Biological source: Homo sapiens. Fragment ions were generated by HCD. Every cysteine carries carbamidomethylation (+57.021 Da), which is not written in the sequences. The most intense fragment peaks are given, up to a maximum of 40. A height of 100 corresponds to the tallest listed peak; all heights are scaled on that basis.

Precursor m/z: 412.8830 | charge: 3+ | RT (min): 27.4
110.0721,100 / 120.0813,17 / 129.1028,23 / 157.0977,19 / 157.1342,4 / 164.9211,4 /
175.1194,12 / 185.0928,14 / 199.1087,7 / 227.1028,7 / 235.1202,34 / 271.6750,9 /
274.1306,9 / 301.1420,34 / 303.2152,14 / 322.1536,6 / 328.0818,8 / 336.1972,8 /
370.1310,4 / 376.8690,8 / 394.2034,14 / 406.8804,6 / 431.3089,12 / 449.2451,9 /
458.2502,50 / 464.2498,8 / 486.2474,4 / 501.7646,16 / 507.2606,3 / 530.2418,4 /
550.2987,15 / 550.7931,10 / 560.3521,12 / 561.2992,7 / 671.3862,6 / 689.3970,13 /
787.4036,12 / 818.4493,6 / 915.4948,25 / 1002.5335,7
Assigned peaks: y2 (303.2152), y3 (431.3089), y4 (560.3521), y5 (689.3970), y6 (818.4493), y7 (915.4948), y7^2+ (458.2502), y8 (1002.5335), y8^2+ (501.7646), y9^2+ (550.2987), b2 (235.1202), b3 (322.1536), y1-H2O (129.1028), y4-H2O^2+ (271.6750), y5-H2O (671.3862), y5-H2O^2+ (336.1972), y7-H2O^2+ (449.2451), b5-H2O (530.2418), precursor-H2O^3+ (406.8804), PS-CO internal (157.0977), PS internal (185.0928), PE-CO internal (199.1087), PE internal (227.1028), Imm-H (110.0721)
First choice: HPSPEEEKRK - 0.99
PTMs: none; Chemical formula: C52H85N17O18; Protein match: Small ribosomal subunit protein eS27 (RPS27, P42677); Residues: 9-18; Protein's organism: Homo sapiens; Neutral mass: 1235.627 Da